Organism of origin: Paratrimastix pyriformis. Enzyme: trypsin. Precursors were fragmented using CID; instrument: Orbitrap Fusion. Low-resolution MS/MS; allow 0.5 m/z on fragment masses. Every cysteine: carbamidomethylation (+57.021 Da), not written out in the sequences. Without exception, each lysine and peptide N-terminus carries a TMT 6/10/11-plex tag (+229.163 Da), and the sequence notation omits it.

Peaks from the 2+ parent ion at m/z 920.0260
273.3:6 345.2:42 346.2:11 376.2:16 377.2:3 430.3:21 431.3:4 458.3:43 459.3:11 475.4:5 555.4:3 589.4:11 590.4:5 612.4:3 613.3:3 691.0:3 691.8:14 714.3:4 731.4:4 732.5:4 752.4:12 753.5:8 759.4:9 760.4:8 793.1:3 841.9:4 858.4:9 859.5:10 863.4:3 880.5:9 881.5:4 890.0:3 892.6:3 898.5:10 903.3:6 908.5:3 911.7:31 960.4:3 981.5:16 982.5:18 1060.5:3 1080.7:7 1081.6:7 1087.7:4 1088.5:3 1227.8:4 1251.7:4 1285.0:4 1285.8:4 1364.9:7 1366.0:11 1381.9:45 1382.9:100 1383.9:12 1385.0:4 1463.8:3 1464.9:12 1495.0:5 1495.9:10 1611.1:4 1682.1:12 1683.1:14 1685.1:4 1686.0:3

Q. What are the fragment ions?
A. b1 at 345.2 | y1 at 376.2 | y1 M+1 at 377.2 | a2 at 430.3 | b2 at 458.3 | b2 M+1 at 459.3 | y2 at 475.4 | b3 at 555.4 | y3 at 589.4 | y3 M+1 at 590.4 | b4 at 612.4 | y10++ at 691.8 | a5 at 731.4 | y4 at 752.4 | b5 at 759.4 | b6 at 858.4 | y5-NH3 at 863.4 | y5 at 880.5 | y5 M+1 at 881.5 | y6 at 981.5 | y7 at 1080.7 | b8 at 1087.7 | b8 M+1 at 1088.5 | y10 at 1381.9 | b11 at 1463.8 | y11 at 1495.0

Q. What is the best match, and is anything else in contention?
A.
#1 DIPGFVTQYNVK, probability 99%

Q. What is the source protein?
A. Phosphatidylserine decarboxylase proenzyme 3 (PAPYR_10209, A0ABQ8UDQ2), residues 120 to 131.

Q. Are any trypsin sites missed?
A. No site was missed.